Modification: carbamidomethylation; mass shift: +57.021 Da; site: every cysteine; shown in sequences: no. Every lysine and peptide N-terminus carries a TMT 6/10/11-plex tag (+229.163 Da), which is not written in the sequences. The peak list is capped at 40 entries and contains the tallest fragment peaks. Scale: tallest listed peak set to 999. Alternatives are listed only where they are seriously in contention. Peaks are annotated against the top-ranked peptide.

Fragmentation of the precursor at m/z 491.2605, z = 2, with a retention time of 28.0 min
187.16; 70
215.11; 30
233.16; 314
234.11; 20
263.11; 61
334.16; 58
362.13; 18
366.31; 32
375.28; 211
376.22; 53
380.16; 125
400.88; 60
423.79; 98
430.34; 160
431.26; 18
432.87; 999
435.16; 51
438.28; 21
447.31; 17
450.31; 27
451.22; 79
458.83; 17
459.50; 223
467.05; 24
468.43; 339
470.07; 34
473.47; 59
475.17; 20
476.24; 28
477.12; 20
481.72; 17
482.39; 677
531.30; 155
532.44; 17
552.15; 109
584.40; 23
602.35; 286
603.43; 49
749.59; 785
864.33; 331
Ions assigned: {"y2": 233.16, "y3": 380.16, "y4": 451.22, "y5": 552.15, "b2": 430.34, "b3": 531.30, "b4": 602.35, "b5": 749.59, "b6": 864.33, "y2-H2O": 215.11, "y3-H2O": 362.13, "b4-H2O": 584.40, "p-H2O(2+)": 482.39, "b2 13C": 431.26, "b3 13C": 532.44, "b4 13C": 603.43}
Possible peptides: {"TVTAM[Oxidation]DV": "99%"}
Modified residues: oxidation on M5 | Formula: C38[13C]4H73N8[15N]O15S | Mass error: +1.3 ppm | Matched intensity: 55% | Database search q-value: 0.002 | Source protein: Histone H4 (H4C1, P62805) | Location: 81-87 | Protein's organism: Homo sapiens | Measured neutral mass: 980.506 Da

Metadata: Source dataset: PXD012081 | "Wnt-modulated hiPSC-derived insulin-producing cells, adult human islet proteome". The sample was prepared from Homo sapiens. The protease here was trypsin. Fragmentation by CID; spectra measured on Orbitrap Fusion. The fragment scans are low resolution (about ±0.5 m/z).